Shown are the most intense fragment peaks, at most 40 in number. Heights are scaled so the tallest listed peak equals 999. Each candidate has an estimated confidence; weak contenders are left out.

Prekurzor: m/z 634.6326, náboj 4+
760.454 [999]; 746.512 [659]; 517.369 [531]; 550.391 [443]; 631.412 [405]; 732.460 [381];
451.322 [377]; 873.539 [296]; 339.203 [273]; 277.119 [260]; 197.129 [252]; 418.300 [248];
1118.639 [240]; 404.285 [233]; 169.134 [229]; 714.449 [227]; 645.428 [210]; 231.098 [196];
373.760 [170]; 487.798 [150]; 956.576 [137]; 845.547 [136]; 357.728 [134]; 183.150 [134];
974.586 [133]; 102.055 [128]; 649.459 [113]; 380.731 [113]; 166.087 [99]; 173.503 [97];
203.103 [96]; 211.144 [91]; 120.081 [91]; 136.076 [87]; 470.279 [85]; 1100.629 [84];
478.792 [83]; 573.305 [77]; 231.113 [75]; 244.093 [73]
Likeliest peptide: [TMTpro]-VLQSLGSEPIQYAVPVVK[TMTpro] (confidence 99%)
Chemical formula: C105[13C]14H197N23[15N]4O32
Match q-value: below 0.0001
Protein match: Unconventional myosin-Ic (Myo1c, Q9WTI7)
Residues: 910-927
Order not shown by the fragments: G6-E8, P9-V14
Identified fragments: {"y4+": 746.512, "b2+": 517.369, "y2+": 550.391, "b4+": 732.460, "y1+": 451.322, "internal PIQ": 339.203, "internal VP": 197.129, "b8+": 1118.639, "b1+": 404.285, "internal VP-CO": 169.134, "b4-H2O+": 714.449, "b3+": 645.428, "y4++": 373.760, "b5+": 845.547, "internal PI-CO": 183.150, "immonium E": 102.055, "y3+": 649.459, "internal PI": 211.144, "immonium Y": 136.076, "b8-H2O+": 1100.629, "internal PIQYA": 573.305}

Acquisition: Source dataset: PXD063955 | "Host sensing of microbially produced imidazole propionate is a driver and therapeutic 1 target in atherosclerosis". Sample: Mus musculus. Proteins were cut into peptides with trypsin. Measured on Orbitrap Fusion (HCD).